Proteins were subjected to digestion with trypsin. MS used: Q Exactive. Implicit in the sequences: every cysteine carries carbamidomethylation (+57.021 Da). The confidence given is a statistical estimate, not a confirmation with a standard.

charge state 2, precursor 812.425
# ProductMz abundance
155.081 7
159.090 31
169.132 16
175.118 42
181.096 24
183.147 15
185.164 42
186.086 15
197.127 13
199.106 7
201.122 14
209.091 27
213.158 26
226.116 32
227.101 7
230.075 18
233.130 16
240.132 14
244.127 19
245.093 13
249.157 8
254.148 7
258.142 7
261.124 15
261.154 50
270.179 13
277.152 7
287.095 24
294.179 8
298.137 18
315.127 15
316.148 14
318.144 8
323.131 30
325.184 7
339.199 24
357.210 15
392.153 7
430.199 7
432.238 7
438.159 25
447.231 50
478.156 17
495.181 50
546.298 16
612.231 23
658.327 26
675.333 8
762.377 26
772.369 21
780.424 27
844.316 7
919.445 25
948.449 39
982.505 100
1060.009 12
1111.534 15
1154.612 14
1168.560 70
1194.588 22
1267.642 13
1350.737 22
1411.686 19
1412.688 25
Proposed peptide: VLGSVGEPINPEAWR (0.99)
Calculated monoisotopic mass: 1622.8417 Da
Matched intensity: 43%
Backbone bonds with an ion: 10 of 14
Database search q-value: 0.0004
Measured neutral mass: 1622.835 Da
Residues whose order the peaks leave open: V1-L2, P8-I9, P11-E12, A13-W14
Assignments:
982.51	y8+
1168.56	y10+
185.16	a2+
175.12	y1+
226.12	int. GSV-H2O
159.09	imm W
213.16	b2+
658.33	y5+
1412.69	y13+ isotope
339.20	b4-H2O+
772.37	y6+
1411.69	y13+
244.13	int. GSV
298.14	int. PEA
1111.53	y9+
357.21	b4+
240.13	int. LGS-H2O
1267.64	y11+
270.18	b3+
258.14	int. LGS
432.24	y3+
325.18	int. PIN